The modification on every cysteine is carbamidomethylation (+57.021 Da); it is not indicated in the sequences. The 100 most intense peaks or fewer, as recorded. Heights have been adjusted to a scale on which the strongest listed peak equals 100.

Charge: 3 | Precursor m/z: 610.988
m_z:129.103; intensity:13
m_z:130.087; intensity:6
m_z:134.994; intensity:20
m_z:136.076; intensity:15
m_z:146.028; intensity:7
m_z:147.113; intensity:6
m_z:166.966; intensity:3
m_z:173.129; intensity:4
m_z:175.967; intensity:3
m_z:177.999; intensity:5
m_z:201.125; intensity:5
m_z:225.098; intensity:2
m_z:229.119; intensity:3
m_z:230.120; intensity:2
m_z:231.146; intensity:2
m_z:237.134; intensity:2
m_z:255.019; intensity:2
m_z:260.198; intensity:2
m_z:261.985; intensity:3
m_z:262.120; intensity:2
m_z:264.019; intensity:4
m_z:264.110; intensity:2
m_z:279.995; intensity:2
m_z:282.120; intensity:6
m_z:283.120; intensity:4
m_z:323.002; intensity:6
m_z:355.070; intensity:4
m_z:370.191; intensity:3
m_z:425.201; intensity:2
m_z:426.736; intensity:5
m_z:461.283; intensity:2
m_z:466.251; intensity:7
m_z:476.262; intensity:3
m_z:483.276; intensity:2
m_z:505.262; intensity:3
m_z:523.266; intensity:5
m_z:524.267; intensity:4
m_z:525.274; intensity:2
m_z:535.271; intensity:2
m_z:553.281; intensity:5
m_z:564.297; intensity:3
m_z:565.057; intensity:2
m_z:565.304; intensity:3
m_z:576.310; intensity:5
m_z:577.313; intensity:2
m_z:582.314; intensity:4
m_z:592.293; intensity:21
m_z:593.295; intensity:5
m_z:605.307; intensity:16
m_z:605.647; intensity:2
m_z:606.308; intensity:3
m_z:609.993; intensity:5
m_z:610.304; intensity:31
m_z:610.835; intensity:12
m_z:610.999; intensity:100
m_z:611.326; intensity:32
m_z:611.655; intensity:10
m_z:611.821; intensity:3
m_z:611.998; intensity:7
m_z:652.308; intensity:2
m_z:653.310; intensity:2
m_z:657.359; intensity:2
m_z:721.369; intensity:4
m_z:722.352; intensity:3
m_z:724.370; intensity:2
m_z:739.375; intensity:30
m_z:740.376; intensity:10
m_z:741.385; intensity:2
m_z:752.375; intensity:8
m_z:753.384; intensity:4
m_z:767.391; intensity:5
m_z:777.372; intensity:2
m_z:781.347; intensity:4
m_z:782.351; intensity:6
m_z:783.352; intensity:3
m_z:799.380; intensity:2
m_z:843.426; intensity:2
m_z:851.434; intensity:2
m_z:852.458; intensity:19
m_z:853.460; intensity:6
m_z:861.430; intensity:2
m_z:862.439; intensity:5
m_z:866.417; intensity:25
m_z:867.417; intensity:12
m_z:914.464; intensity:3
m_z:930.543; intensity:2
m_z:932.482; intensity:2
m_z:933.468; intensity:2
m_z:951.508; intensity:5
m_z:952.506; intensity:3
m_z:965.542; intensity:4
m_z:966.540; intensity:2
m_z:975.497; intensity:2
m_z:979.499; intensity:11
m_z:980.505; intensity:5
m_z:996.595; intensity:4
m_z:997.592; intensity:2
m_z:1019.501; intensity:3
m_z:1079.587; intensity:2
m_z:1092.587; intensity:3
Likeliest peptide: GRYVEFNLLYDRGTK
Reliability: confident
Close rivals: none
Bond coverage: 9 of 14
Species: Mus musculus
Order not shown by the fragments: G1-V4, R12-T14
Fragment ions: 147.113 is y1, 461.283 is y4, 231.146 is y4++, 576.310 is y5, 739.375 is y6, 370.191 is y6++, 852.458 is y7, 426.736 is y7++, 965.542 is y8, 483.276 is y8++, 1079.587 is y9, 476.262 is b4, 605.307 is b5, 752.375 is b6, 866.417 is b7, 979.499 is b8, 1092.587 is b9, 129.103 is y1-H2O, 130.087 is y1-NH3, 721.369 is y6-H2O, 722.352 is y6-NH3, 425.201 is b7-NH3++, 577.313 is a5, 951.508 is a8, 201.125 is int(VE-CO), 229.119 is int(VE), 262.120 is int(FN), 136.076 is imm Y, 606.308 is b5 isotope, 740.376 is y6 isotope, 741.385 is y6 2nd isotope, 753.384 is b6 isotope, 853.460 is y7 isotope, 867.417 is b7 isotope, 952.506 is a8 isotope, 966.540 is y8 isotope, 980.505 is b8 isotope

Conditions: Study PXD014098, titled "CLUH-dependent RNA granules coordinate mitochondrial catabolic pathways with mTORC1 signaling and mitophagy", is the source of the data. The sample is from Mus musculus. Experimental condition: material: primary hepatocytes; genotype: liver-specific Cluh knockout. Digestion: trypsin. Which instrument and fragmentation? Q Exactive and HCD.